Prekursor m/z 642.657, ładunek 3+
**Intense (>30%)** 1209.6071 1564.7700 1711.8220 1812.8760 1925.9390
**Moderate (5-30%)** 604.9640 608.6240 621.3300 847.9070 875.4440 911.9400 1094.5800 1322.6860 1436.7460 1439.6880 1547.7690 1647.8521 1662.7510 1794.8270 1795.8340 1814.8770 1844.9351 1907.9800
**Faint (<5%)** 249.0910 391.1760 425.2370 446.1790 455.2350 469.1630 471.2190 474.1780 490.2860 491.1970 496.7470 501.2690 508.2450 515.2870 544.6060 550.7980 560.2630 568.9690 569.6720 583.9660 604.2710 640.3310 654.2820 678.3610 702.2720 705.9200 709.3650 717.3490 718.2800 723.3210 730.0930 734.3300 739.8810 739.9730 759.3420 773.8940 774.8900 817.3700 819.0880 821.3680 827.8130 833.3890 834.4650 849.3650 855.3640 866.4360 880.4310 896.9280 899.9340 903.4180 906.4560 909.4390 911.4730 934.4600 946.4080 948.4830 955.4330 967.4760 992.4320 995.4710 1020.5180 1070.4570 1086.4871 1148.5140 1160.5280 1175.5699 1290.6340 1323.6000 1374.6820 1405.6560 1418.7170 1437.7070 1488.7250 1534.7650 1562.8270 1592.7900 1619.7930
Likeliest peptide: ITM(ox)QNLN(deam)DRLASYLEK, probability 98%
Share of listed intensity explained: 54%
Bonds covered: 9 of 15
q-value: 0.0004
Organism: Homo sapiens
Precursor neutral mass: 1924.949 Da
Labelled peaks: 490.29 -> y8^2+, 1094.58 -> y9, 1209.61 -> y10, 1322.69 -> y11, 1436.75 -> y12, 1564.77 -> y13, 1711.82 -> y14, 1812.88 -> y15, 604.96 -> y15^3+, 604.27 -> b5, 717.35 -> b6, 1374.68 -> b12, 621.33 -> y5-H2O, 1418.72 -> y12-H2O, 1547.77 -> y13-NH3, 773.89 -> y13-H2O^2+, 847.91 -> y14-NH3^2+, 1795.83 -> y15-NH3, 1086.49 -> b9-NH3, 249.09 -> int TM(ox), 471.22 -> int QNLN(deam)

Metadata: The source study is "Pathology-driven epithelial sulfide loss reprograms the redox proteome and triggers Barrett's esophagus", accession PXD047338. The origin of the sample is Homo sapiens. The sample: material: esophageal biopsy. The proteins were cleaved with trypsin. The instrument was timsTOF Pro 2.